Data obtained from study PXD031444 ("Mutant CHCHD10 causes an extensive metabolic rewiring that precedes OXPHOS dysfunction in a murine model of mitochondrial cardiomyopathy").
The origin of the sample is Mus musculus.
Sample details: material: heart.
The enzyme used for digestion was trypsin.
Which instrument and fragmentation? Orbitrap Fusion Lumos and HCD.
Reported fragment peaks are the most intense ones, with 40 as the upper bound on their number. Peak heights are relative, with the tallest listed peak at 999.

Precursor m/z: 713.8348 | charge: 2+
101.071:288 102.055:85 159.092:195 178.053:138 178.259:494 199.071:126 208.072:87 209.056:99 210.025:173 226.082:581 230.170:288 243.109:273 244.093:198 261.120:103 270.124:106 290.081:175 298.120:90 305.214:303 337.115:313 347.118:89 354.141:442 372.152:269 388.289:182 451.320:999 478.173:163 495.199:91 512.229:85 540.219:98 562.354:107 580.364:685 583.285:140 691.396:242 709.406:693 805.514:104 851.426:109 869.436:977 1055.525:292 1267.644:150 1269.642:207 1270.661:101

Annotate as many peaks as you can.
451.32 is y1 +K(tmtpro), 580.36 is y2 +E, 709.41 is y3 +E, 869.44 is y4 +C(cam), 1055.53 is y5 +W, 244.09 is b2 +EN, 372.15 is b3 +Q, 562.35 is y2-H2O, 691.40 is y3-H2O, 851.43 is y4-H2O, 583.29 is y6-H2O++, 226.08 is b2-H2O, 354.14 is b3-H2O, 540.22 is b4-H2O, 102.06 is a1, 243.11 is internal-NQ, 290.08 is internal-C(cam)E, 347.12 is internal-WC(cam), 101.07 is Imm-Q, 159.09 is Imm-W, 305.21 is cleaved tag

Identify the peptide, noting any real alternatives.
ENQWC(cam)EEK(tmtpro)
Reliability: very high, 99%
Alternatives: none found

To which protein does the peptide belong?
S-phase kinase-associated protein 1 (Skp1, Q9WTX5), residues 156 to 163.

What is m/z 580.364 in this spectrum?
Identity of m/z 580.364: y2 - the last 2 residues (EK), charge 1+.

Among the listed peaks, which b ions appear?
b2 and b3.

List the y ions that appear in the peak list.
y1, y2, y3, y4 and y5.